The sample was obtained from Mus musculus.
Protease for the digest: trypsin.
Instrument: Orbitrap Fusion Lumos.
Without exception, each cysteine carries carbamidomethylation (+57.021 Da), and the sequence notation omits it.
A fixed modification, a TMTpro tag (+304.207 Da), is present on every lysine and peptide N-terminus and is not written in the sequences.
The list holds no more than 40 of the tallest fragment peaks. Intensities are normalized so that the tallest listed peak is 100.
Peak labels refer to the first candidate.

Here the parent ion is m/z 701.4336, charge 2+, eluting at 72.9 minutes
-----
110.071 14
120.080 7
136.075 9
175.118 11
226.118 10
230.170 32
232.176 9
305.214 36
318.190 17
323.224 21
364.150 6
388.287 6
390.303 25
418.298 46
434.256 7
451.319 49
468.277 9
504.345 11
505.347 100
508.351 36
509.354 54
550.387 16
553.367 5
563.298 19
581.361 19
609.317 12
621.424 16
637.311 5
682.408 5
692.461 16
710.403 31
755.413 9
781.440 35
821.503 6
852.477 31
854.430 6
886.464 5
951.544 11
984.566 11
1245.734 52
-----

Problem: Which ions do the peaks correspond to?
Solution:
- y1 +K, 451.319
- y2 +V, 550.387
- y3 +A, 621.424
- y4 +A, 692.461
- y5 +E, 821.503
- y6 +Y, 984.566
- b1 +L, 418.298
- b2 +Y, 581.361
- b3 +E, 710.403
- b4 +A, 781.440
- b5 +A, 852.477
- b6 +V, 951.544
- a1, 390.303
- a2, 553.367
- a3, 682.408
- int YEA, 364.150
- imm Y, 136.075
- cleaved tag, 305.214

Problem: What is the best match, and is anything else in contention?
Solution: LYEAAVK
Match probability: 99%

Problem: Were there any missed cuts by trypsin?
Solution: Zero missed sites.

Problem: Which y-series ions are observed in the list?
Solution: y1, y2, y3, y4, y5 and y6.